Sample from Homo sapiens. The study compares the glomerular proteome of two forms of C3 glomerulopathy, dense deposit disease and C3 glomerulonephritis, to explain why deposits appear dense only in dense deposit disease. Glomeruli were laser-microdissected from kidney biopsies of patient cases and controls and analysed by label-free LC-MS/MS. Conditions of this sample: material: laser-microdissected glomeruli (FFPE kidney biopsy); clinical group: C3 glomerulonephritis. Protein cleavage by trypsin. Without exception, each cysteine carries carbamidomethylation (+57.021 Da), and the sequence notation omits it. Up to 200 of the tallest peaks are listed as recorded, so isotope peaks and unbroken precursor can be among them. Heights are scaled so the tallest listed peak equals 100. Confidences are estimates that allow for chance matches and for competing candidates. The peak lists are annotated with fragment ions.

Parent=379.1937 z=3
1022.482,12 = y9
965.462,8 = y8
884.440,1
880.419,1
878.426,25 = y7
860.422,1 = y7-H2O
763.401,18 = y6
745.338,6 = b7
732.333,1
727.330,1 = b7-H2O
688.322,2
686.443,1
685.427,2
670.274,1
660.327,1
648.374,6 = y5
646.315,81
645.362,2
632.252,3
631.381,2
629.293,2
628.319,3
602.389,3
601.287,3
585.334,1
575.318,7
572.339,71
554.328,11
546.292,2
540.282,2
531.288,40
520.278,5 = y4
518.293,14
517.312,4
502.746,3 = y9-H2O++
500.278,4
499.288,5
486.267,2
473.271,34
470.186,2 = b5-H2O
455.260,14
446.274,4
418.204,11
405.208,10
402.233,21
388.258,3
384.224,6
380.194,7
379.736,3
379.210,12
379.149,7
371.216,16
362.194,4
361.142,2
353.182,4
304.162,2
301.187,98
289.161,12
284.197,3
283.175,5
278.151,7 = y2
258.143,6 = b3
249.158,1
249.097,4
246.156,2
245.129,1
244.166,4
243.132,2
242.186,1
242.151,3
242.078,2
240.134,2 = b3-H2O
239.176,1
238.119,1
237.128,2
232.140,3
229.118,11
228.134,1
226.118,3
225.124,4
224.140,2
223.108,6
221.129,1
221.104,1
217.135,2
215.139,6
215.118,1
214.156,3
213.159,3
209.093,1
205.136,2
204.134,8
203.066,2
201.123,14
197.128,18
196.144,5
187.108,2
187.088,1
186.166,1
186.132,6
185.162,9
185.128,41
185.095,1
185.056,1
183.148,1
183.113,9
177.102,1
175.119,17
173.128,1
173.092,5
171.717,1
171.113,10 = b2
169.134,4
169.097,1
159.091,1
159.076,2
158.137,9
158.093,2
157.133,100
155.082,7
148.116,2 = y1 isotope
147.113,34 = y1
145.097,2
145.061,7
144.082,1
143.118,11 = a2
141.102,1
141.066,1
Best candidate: LGSN[+0.9840]DKEIMK [99%]
Modifications: deamidation on N4; Theoretical neutral mass: 1134.5591 Da; Precursor error: +0.2 ppm; Matched intensity: 15%; Bond coverage: 9 of 9; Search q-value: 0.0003; Protein match: Tubulointerstitial nephritis antigen-like (TINAGL1, Q9GZM7); Protein positions: 346-355; Protein's organism: Homo sapiens; Order not shown by the fragments: none